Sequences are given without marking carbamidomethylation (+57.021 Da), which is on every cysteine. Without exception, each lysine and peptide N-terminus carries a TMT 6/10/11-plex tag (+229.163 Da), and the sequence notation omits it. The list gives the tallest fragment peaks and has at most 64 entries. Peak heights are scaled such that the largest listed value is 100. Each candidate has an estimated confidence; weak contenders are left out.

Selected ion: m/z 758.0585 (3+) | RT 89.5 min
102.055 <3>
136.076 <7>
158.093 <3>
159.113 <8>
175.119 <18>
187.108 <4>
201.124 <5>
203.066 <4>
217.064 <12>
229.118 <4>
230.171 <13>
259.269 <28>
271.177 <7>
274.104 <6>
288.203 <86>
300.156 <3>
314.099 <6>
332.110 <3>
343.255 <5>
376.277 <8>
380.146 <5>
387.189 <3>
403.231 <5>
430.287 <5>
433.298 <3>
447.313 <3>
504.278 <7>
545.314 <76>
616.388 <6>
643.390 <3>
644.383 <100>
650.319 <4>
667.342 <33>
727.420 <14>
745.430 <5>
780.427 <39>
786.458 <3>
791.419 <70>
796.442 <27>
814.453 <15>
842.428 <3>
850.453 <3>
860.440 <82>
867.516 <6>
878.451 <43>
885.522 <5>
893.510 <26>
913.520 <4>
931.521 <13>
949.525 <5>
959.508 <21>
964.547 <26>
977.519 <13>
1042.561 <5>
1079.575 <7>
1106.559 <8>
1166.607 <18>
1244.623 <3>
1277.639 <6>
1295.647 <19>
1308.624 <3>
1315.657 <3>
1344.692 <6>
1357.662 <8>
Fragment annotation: y1 at 175.119 | y2 at 288.203 | y3 at 403.231 | y4 at 504.278 | y5 at 667.342 | y6 at 780.427 | y7 at 893.510 | y8 at 964.547 | y9 at 1079.575 | y10 at 1166.607 | y11 at 1295.647 | b1 at 343.255 | b2 at 430.287 | b3 at 545.314 | b4 at 644.383 | b5 at 791.419 | b6 at 878.451 | b7 at 977.519 | b8 at 1106.559 | b10 at 1308.624 | y1-NH3 at 158.093 | y2-NH3 at 271.177 | y5-NH3 at 650.319 | y11-H2O at 1277.639 | b5-CH4SO at 727.420 | b6-CH4SO at 814.453 | b6-H2O at 860.440 | b7-CH4SO at 913.520 | b7-H2O at 959.508 | b8-CH4SO at 1042.561 | b10-CH4SO at 1244.623 | b11-CH4SO at 1315.657 | a4 at 616.388 | a6 at 850.453 | a7 at 949.525 | int. SV-CO at 159.113 | int. SV at 187.108 | int. VE-CO at 201.124 | int. SD at 203.066 | int. VE at 229.118 | int. SDA at 274.104 | int. DAL at 300.156 | int. ESD-H2O at 314.099 | int. ESD at 332.110 | int. YTD at 380.146 | int. SDAL at 387.189 | E immonium at 102.055 | Y immonium at 136.076 | intact tag at 230.171
Candidate: LSDVM[+15.9949]SVESDALIYTDIR
Confidence: almost certain
Modified residues: oxidation on M5 | Elemental formula: C95[13C]4H163N22[15N]O35S | Theoretical neutral mass: 2271.1507 Da | Error: +1.3 ppm | Share of listed intensity explained: 87% | Protein match: 4-hydroxy-tetrahydrodipicolinate reductase (dapB, A3F364) | Residues: 46-63 | Organism: Bacillus subtilis | Precursor neutral mass: 2271.154 Da | Order taken from the database: none

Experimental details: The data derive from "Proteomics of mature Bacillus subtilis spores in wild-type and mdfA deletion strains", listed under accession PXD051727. The sample under study is from Bacillus subtilis PY79. Sample details: strain: PY79; material: mature spores; extract: high pH reversed-phase peptide fraction; fraction: 2. The digesting enzyme was trypsin. MS/MS acquired on Orbitrap Fusion.